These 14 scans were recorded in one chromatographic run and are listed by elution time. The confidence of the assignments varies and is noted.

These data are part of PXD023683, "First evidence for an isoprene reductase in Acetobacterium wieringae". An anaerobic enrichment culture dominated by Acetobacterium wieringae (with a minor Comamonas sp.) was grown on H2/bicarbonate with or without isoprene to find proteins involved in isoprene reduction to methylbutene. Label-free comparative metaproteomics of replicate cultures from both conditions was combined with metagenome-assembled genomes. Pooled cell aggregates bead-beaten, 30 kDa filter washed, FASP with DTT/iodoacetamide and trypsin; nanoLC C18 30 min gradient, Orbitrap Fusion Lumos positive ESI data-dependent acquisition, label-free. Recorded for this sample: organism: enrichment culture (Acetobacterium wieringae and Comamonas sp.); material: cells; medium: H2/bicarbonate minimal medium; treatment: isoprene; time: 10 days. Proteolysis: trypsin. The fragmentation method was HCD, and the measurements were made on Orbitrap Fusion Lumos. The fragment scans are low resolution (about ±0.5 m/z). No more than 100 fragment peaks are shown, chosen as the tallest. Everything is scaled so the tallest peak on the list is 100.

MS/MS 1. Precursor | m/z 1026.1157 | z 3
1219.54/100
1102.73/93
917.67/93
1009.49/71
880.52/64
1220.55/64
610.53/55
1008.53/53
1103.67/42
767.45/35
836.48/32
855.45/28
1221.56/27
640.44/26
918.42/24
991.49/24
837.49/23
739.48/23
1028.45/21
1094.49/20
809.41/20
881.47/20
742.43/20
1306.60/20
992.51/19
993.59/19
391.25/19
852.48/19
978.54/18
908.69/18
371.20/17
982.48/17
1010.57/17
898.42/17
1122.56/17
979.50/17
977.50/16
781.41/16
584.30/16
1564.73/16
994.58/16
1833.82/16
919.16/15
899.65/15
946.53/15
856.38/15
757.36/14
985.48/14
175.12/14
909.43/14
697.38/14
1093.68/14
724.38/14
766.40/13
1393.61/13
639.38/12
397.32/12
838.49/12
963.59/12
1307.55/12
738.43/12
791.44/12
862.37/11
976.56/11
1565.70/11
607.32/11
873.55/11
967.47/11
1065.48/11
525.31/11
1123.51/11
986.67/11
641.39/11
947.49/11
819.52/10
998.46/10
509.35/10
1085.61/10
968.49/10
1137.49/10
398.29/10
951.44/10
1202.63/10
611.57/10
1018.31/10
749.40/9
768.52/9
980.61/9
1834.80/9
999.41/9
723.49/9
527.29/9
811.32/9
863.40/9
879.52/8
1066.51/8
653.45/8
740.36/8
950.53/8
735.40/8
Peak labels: 1219.54 y12, 1102.73 y23^2, 917.67 y19^2, 1009.49 b12-H2O, 1220.55 y12 M+1, 610.53 y12^2, 1008.53 y9, 836.48 y7, 855.45 b10-H2O, 991.49 y9-NH3, 742.43 b9-H2O, 1306.60 y13, 992.51 y9-NH3 M+1, 391.25 y3, 1010.57 b12-H2O M+1, 1122.56 y11, 584.30 b7-H2O, 1564.73 y16, 1833.82 y19, 856.38 b10-H2O M+1, 175.12 y1, 697.38 y14^2, 1393.61 y14, 1307.55 y13 M+1, 1565.70 y16 M+1, 607.32 y5, 873.55 b10, 1065.48 y10, 1123.51 y11 M+1, 951.44 y8, 1202.63 y12-NH3, 1834.80 y19 M+1, 527.29 b6-H2O, 1066.51 y10 M+1, 735.40 y6
Shortlist:
- SAPTSTGGTIPGSEPGN(deam)GNSSPGGGDTQTDTDR | 0.70
- SAPTSTGGTIPGSEPGNGN(deam)SSPGGGDTQTDTDR | 0.15
These differ only in where the modification sits.

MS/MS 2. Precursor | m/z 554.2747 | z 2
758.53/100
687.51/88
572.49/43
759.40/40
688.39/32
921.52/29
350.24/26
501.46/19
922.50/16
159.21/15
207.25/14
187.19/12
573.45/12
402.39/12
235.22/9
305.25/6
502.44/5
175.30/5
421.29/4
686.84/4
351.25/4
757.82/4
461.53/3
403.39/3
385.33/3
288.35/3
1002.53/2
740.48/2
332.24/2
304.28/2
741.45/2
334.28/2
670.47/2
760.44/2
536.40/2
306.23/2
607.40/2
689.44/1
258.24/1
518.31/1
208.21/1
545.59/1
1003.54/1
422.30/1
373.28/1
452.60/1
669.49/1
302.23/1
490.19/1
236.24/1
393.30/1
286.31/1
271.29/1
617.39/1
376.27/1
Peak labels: 758.53 y7, 687.51 y6, 572.49 y5, 759.40 y7 M+1, 688.39 y6 M+1, 921.52 y8, 350.24 b3, 501.46 y4, 922.50 y8 M+1, 159.21 a2, 187.19 b2, 573.45 y5 M+1, 402.39 y3, 502.44 y4 M+1, 175.30 y1, 421.29 b4, 351.25 b3 M+1, 461.53 y8^2, 385.33 y3-NH3, 288.35 y2, 740.48 y7-H2O, 332.24 b3-H2O, 422.30 b4 M+1
Shortlist:
- DAYAN(deam)AVNIR | 0.99

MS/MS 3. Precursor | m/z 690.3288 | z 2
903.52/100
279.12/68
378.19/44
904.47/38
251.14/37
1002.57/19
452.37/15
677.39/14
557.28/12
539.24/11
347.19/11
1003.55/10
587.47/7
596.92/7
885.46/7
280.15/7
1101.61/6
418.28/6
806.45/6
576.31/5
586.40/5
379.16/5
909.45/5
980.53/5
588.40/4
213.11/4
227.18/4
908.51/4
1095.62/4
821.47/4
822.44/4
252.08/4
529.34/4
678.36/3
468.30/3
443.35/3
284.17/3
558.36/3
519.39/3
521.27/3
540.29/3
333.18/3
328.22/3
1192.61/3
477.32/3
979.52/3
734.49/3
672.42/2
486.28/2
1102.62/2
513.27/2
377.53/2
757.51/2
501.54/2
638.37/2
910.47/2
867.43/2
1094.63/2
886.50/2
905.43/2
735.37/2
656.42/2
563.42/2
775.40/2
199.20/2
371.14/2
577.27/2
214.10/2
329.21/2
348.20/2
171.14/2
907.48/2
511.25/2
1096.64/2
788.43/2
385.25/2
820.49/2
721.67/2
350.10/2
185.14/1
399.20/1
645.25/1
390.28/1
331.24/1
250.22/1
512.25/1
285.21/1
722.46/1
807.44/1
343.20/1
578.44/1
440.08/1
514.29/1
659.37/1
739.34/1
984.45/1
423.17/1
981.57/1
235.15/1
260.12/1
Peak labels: 903.52 y9, 279.12 b2, 378.19 b3, 904.47 y9 M+1, 251.14 a2, 1002.57 y10, 452.37 y9^2, 677.39 y7, 557.28 b5-NH3, 347.19 y3, 1003.55 y10 M+1, 885.46 y9-H2O, 1101.61 y11, 418.28 y4, 806.45 y8, 576.31 y6, 379.16 b3 M+1, 678.36 y7 M+1, 519.39 y5, 477.32 b4, 577.27 y6 M+1, 807.44 y8 M+1
Shortlist:
- DYVVPETGTAPCK | 0.99

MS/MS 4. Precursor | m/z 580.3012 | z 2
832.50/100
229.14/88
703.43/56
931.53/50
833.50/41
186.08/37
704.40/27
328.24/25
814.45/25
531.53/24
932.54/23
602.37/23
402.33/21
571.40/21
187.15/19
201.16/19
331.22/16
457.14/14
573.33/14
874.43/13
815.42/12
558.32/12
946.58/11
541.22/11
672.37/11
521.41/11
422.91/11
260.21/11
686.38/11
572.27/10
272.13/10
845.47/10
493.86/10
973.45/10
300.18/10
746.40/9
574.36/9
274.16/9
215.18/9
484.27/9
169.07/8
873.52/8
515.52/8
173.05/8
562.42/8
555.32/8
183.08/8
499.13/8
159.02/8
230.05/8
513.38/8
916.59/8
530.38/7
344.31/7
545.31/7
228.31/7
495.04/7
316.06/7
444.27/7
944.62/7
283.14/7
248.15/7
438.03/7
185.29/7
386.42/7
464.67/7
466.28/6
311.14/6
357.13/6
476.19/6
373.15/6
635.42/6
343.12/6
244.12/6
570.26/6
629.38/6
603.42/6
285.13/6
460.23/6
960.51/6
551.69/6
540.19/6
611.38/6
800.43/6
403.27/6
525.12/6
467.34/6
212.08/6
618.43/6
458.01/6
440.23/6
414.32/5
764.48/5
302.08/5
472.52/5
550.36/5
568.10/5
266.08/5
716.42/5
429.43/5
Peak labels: 832.50 y8, 229.14 b2, 703.43 y7, 931.53 y9, 833.50 y8 M+1, 704.40 y7 M+1, 328.24 b3, 814.45 y8-H2O, 932.54 y9 M+1, 602.37 y6, 402.33 y4, 571.40 precursor-H2O^2, 201.16 a2, 331.22 y3, 558.32 b5, 541.22 b5-NH3, 260.21 y2, 686.38 y7-NH3, 300.18 a3, 513.38 y5-H2O, 311.14 b3-NH3, 629.38 b6, 603.42 y6 M+1, 540.19 b5-H2O, 611.38 b6-H2O, 403.27 y4 M+1, 212.08 b2-NH3, 440.23 b4-NH3
Shortlist:
- (carb)-GQVETAEAAIK | 0.65

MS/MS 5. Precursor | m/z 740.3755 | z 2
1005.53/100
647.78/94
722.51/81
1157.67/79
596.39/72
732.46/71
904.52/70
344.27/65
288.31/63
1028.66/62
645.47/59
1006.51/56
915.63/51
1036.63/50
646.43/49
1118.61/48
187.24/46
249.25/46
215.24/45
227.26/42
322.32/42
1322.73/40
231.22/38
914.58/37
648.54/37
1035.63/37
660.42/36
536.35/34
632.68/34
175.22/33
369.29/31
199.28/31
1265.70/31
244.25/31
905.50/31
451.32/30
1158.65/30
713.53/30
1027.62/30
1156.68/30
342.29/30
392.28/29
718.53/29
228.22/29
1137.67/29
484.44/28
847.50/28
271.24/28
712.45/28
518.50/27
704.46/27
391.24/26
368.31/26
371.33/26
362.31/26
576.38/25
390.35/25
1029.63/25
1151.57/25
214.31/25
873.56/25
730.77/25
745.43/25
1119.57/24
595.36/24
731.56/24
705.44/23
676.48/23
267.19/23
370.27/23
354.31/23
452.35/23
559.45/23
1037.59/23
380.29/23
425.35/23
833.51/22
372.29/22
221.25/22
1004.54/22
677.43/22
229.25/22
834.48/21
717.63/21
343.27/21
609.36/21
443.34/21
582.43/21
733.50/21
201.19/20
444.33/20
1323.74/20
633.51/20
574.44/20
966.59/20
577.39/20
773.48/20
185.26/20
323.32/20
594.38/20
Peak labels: 1005.53 y10, 732.46 y7, 904.52 y9, 344.27 b3-H2O, 288.31 y2, 645.47 y6, 1006.51 y10 M+1, 1118.61 y11, 249.25 b2, 231.22 b2-H2O, 175.22 y1, 905.50 y9 M+1, 847.50 y8, 271.24 y2-NH3, 362.31 b3, 576.38 b5, 1119.57 y11 M+1, 221.25 a2, 733.50 y7 M+1, 574.44 y5
Shortlist:
- FTIITGN(deam)SAGNDIR | 0.90
- FTIITGNSAGN(deam)DIR | 0.05
These differ only in where the modification sits.

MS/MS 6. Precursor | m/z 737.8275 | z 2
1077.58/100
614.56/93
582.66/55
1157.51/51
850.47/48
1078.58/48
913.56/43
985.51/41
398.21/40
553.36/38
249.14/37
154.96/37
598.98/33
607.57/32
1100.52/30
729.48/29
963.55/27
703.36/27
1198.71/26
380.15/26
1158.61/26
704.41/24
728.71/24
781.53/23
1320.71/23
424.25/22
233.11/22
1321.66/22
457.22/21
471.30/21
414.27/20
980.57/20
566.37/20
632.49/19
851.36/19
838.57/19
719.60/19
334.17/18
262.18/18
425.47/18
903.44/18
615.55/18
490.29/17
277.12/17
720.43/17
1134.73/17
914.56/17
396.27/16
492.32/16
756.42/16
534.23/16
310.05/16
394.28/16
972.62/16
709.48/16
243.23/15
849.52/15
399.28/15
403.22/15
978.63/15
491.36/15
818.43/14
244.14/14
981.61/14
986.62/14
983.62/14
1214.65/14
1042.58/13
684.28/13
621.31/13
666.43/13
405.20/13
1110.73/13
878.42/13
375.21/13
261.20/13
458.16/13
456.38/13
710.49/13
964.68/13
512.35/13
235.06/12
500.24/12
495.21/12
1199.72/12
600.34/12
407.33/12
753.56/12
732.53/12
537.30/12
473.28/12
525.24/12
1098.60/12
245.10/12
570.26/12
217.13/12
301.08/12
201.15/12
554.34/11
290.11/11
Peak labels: 1157.51 y10, 985.51 y8, 553.36 y4, 154.96 b2, 1100.52 y9, 1158.61 y10 M+1, 781.53 y6, 1320.71 y11, 424.25 y3, 1321.66 y11 M+1, 490.29 b5, 310.05 y2, 709.48 y12^2, 986.62 y8 M+1, 666.43 y5, 375.21 b4, 473.28 b5-NH3, 554.34 y4 M+1, 290.11 a3
Shortlist:
- GPYGN(deam)GFDIENYK | 0.99

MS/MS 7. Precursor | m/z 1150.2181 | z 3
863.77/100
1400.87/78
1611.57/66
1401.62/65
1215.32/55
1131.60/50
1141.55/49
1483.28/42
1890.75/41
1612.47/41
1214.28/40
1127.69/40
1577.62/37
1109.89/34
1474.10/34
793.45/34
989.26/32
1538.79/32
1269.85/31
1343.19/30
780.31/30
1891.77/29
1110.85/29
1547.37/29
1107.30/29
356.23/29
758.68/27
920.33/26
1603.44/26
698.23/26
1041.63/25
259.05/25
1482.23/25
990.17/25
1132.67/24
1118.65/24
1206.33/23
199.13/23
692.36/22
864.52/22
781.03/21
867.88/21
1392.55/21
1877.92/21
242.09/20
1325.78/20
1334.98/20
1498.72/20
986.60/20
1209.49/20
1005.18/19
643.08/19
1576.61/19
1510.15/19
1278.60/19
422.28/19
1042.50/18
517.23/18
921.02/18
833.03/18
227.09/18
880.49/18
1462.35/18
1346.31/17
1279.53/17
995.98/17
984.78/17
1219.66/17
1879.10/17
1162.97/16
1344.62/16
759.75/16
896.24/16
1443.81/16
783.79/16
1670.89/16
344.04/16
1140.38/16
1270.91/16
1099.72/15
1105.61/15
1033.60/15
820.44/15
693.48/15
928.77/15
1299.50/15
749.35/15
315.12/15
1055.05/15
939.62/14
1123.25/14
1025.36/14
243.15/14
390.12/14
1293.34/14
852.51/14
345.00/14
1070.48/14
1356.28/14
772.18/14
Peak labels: 863.77 y16^2, 1400.87 y25^2, 1611.57 y28^2, 1214.28 y22^2, 1269.85 y23-H2O^2, 1343.19 y24^2, 356.23 b3, 920.33 y17^2, 1041.63 y19^2, 1482.23 y26^2, 199.13 a2, 692.36 y6, 1209.49 a10, 1278.60 y12 or y23^2, 227.09 b2, 880.49 y8, 984.78 y18^2, 749.35 y7
Shortlist:
- ILEEYDEEESENEIPRPPVVTVMGHVDHGK picked at isotope +1 | 0.99

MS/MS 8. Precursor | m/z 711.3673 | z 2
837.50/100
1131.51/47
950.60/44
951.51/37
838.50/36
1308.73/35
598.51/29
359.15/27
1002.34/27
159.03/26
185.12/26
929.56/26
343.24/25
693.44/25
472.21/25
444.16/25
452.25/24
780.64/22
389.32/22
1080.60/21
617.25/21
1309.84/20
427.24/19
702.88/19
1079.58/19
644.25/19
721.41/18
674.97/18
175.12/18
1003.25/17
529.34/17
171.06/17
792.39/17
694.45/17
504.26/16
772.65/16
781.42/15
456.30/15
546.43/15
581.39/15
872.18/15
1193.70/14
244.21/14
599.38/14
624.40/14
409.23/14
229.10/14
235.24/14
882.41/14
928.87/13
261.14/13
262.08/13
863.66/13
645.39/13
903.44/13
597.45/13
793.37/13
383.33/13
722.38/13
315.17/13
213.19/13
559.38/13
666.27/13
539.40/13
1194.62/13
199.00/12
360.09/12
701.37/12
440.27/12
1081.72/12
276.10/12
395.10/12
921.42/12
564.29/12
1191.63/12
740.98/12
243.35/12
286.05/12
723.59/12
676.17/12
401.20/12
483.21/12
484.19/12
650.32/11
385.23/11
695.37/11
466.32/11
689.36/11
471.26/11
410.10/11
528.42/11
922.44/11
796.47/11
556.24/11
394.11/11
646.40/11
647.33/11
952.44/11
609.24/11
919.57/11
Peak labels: 837.50 y7, 950.60 y8, 838.50 y7 M+1, 1308.73 y11, 343.24 b3, 472.21 b4, 780.64 y6, 389.32 y3, 1309.84 y11 M+1, 1079.58 y9, 175.12 y1, 504.26 y4, 1193.70 y10, 624.40 b6-H2O, 229.10 b2, 597.45 y10^2, 315.17 a3, 1194.62 y10 M+1, 276.10 y2
Shortlist:
- IN(deam)NELGYIDITR | 0.98

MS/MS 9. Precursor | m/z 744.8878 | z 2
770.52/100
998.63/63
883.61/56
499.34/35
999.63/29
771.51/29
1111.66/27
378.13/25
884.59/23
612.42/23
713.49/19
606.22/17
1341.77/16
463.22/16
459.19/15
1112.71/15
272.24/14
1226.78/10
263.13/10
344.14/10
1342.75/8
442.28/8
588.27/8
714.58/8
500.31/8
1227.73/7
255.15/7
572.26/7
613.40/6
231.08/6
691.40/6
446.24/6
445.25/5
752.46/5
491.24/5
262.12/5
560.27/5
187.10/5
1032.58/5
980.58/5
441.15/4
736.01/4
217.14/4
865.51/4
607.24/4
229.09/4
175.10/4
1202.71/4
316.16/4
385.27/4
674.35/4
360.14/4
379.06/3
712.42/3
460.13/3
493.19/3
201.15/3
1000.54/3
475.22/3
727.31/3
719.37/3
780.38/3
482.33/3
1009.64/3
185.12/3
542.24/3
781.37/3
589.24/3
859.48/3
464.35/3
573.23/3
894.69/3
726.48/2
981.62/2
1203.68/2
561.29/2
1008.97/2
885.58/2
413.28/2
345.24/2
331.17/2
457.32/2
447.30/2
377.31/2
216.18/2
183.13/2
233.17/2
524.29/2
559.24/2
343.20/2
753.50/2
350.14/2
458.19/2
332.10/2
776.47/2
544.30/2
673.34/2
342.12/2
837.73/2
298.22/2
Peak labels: 770.52 y8, 998.63 y10, 883.61 y9, 499.34 y5, 999.63 y10 M+1, 771.51 y8 M+1, 1111.66 y11, 378.13 b3, 884.59 y9 M+1, 612.42 y6, 713.49 y7, 606.22 b5, 1341.77 y13, 463.22 a4, 1112.71 y11 M+1, 272.24 y2, 1226.78 y12, 263.13 b2, 1342.75 y13 M+1, 442.28 y4, 588.27 b5-H2O, 714.58 y7 M+1, 500.31 y5 M+1, 1227.73 y12 M+1, 255.15 y2-NH3, 613.40 y6 M+1, 691.40 a6, 752.46 y8-H2O, 491.24 b4, 980.58 y10-H2O, 865.51 y9-H2O, 607.24 b5 M+1, 175.10 y1, 385.27 y3, 360.14 b3-H2O, 379.06 b3 M+1, 719.37 b6, 482.33 y5-NH3, 859.48 b8-H2O, 350.14 a3, 776.47 b7
Shortlist:
- FN(deam)DLDLGTIGGLPR | 0.98

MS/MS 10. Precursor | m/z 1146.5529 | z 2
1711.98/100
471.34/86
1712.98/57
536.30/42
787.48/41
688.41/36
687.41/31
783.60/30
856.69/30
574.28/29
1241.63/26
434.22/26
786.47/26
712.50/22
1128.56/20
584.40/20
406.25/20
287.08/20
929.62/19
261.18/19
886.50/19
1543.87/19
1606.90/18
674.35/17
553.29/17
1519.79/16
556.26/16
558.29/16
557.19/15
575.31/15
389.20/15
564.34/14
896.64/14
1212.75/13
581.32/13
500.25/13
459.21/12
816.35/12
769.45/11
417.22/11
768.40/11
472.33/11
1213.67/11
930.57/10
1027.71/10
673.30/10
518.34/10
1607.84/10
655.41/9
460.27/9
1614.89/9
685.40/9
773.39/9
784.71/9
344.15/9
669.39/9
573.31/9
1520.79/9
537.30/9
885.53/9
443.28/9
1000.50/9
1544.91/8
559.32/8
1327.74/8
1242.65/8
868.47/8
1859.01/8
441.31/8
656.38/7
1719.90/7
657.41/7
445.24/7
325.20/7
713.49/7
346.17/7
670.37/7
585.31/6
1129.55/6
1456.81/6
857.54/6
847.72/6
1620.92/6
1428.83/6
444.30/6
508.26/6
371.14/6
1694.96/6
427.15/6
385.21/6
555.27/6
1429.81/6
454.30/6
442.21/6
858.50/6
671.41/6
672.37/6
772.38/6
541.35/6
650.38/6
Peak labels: 1711.98 y17, 471.34 y4, 1712.98 y17 M+1, 783.60 y8, 856.69 y17^2, 434.22 b4, 712.50 y7, 584.40 y5, 406.25 a4, 287.08 b3, 261.18 y2, 1543.87 y15, 553.29 a5, 564.34 b5-NH3, 896.64 y9, 1212.75 y12, 581.32 b5, 417.22 b4-NH3, 472.33 y4 M+1, 1213.67 y12 M+1, 1027.71 y10, 655.41 y6, 1614.89 y16, 784.71 y8 M+1, 1544.91 y15 M+1, 1327.74 y13, 1859.01 y18, 713.49 y7 M+1, 585.31 y5 M+1, 1456.81 y14, 1694.96 y17-NH3, 454.30 y4-NH3, 772.38 y15^2, 650.38 a6
Shortlist:
- N(deam)GNFFPASEDGQMIAGALPINK | 0.70
- NGN(deam)FFPASEDGQMIAGALPINK | 0.25
These differ only in where the modification sits.

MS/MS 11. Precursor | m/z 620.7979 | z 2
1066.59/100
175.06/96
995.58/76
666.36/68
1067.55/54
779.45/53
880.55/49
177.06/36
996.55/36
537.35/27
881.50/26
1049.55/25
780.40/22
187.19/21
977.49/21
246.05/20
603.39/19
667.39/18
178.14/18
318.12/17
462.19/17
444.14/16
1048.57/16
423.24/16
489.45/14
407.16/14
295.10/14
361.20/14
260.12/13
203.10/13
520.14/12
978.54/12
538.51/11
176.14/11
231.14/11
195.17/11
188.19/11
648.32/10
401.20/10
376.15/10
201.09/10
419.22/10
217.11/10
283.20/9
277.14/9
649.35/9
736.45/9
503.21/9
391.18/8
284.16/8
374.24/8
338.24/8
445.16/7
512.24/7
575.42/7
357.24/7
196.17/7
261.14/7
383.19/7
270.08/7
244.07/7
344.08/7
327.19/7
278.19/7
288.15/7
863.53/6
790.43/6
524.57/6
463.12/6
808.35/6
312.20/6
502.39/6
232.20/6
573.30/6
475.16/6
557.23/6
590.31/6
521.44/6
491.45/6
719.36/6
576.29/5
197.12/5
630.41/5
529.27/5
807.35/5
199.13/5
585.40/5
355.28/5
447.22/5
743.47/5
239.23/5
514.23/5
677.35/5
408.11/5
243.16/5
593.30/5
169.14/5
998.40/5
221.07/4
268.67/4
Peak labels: 1066.59 y9, 175.06 b1, 995.58 y8, 666.36 y5, 1067.55 y9 M+1, 779.45 y6, 880.55 y7, 996.55 y8 M+1, 537.35 y4, 881.50 y7 M+1, 1049.55 y9-NH3, 780.40 y6 M+1, 977.49 y8-H2O, 246.05 b2, 667.39 y5 M+1, 462.19 b4, 444.14 b4-H2O, 1048.57 y9-H2O, 423.24 y3, 361.20 b3, 260.12 y2, 538.51 y4 M+1, 648.32 y5-H2O, 863.53 y7-NH3, 463.12 b4 M+1, 557.23 b5-H2O, 243.16 y2-NH3
Shortlist:
- (carb)-MADTIENYLK | 0.80

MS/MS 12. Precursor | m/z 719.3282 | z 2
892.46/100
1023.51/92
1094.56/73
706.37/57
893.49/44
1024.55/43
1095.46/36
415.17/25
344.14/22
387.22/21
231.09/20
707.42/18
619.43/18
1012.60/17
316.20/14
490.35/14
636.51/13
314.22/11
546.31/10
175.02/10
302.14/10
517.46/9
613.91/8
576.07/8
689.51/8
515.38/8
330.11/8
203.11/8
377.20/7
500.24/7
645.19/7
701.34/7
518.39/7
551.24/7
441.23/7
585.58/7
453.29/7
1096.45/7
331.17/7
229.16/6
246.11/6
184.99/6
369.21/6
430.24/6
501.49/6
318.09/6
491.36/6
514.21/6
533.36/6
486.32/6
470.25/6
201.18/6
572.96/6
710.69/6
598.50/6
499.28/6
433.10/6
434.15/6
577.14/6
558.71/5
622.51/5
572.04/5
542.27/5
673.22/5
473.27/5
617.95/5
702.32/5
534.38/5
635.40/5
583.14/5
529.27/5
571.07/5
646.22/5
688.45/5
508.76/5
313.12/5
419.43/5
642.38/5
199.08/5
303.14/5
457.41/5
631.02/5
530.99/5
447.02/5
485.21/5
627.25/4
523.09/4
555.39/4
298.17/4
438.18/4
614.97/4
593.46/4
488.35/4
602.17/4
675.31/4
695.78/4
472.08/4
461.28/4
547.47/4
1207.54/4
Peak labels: 892.46 y7, 1023.51 y8, 1094.56 y9, 706.37 y6, 893.49 y7 M+1, 1024.55 y8 M+1, 1095.46 y9 M+1, 415.17 b4, 344.14 b3, 387.22 a4, 231.09 b2, 707.42 y6 M+1, 619.43 y5, 316.20 a3, 490.35 y4, 546.31 b5, 175.02 y1, 203.11 a2, 377.20 y3, 229.16 y2-NH3, 246.11 y2, 491.36 y4 M+1, 473.27 y4-NH3, 529.27 b5-NH3, 688.45 y6-H2O, 547.47 b5 M+1, 1207.54 y10
Shortlist:
- N(deam)DIAMWSELMAR | 0.98

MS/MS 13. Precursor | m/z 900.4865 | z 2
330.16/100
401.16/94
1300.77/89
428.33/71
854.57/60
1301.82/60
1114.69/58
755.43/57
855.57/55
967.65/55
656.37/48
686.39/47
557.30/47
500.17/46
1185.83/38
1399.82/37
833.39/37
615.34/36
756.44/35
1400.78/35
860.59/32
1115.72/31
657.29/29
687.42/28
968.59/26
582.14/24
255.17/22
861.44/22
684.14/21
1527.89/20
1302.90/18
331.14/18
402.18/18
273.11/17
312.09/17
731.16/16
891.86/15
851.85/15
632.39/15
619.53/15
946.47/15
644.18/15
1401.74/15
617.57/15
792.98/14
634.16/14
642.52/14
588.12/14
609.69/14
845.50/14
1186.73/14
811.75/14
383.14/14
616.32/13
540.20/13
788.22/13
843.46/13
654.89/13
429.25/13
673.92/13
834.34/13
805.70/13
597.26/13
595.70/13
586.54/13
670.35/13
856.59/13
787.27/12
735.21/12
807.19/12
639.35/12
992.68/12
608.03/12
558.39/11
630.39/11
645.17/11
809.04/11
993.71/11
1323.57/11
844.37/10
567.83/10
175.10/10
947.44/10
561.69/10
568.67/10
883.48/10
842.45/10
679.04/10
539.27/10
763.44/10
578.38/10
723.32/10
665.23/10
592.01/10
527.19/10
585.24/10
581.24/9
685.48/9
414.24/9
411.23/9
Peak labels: 330.16 b4, 401.16 b5, 1300.77 y12, 428.33 y4, 854.57 y8, 1301.82 y12 M+1, 1114.69 y10, 755.43 y7, 967.65 y9, 656.37 y6, 686.39 b8, 557.30 y5, 500.17 b6, 1185.83 y11, 1399.82 y13, 833.39 b9, 615.34 b7, 756.44 y7 M+1, 1400.78 y13 M+1, 1115.72 y10 M+1, 968.59 y9 M+1, 255.17 b3-H2O, 1527.89 y15, 402.18 b5 M+1, 273.11 b3, 312.09 b4-H2O, 946.47 b10, 1186.73 y11 M+1, 383.14 b5-H2O, 616.32 b7 M+1, 429.25 y4 M+1, 834.34 b9 M+1, 597.26 b7-H2O, 639.35 y6-NH3, 558.39 y5 M+1, 175.10 y1, 947.44 b10 M+1, 411.23 y4-NH3
Shortlist:
- (carb)-GTAGAVDAFIVVVEPGVR | 0.80

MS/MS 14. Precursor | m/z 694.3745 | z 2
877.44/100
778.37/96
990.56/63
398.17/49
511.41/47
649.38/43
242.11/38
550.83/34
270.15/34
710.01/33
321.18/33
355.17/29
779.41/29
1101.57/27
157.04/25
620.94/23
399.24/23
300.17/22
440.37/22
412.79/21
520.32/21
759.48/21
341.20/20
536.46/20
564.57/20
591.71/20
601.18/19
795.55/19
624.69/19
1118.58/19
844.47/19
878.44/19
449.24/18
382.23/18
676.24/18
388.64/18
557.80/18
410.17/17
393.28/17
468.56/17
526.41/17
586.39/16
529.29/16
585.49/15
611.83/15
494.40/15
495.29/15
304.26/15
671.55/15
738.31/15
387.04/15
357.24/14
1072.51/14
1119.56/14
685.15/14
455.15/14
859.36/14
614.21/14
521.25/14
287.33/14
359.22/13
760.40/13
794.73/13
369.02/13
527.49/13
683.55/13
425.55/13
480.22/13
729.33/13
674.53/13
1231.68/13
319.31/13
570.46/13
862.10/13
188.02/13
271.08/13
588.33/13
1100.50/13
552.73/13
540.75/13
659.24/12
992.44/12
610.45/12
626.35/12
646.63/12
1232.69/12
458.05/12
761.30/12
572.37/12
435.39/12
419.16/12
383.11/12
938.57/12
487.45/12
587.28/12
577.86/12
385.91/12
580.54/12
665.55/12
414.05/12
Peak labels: 877.44 y8, 778.37 y7, 990.56 y9, 398.17 b3, 511.41 b4, 649.38 y6, 242.11 a2, 550.83 y10-H2O^2, 270.15 b2, 321.18 y3, 779.41 y7 M+1, 1101.57 y10-NH3, 157.04 b1, 520.32 y5, 1118.58 y10, 878.44 y8 M+1, 449.24 y4, 494.40 b4-NH3, 1119.56 y10 M+1, 1231.68 y11, 610.45 b5, 1232.69 y11 M+1
Shortlist:
- (carb)-IIQLVEEAQSSK | 0.90